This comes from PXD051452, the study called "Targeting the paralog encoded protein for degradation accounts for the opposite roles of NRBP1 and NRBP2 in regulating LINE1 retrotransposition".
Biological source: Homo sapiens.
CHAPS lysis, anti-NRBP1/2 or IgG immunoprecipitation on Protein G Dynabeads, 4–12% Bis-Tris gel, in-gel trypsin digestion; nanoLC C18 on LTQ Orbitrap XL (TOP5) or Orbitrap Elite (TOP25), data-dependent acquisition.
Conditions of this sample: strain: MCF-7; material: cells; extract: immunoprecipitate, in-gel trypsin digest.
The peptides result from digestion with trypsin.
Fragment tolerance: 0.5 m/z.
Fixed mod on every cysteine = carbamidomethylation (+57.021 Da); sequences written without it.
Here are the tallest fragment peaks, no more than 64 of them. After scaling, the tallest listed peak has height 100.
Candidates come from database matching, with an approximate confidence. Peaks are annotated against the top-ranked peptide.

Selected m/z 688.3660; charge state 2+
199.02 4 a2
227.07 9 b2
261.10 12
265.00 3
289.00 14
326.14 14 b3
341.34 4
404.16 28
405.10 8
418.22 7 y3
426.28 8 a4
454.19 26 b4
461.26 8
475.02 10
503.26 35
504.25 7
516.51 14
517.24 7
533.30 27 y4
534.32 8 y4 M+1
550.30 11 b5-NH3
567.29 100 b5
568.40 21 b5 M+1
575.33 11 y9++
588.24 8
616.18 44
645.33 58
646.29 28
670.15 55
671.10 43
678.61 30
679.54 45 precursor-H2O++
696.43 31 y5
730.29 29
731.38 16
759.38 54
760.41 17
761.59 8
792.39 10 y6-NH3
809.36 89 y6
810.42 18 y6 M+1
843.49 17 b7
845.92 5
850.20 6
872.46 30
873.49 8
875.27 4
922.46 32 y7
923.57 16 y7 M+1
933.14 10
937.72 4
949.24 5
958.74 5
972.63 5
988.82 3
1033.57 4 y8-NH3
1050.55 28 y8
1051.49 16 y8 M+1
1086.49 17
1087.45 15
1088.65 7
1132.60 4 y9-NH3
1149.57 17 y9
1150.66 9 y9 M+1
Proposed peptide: (+26)-SLVQIIYDENR
Conf.: medium
Next best: (+26)-SIVQIIYDENR - very low
I/L variants: identical fragment masses.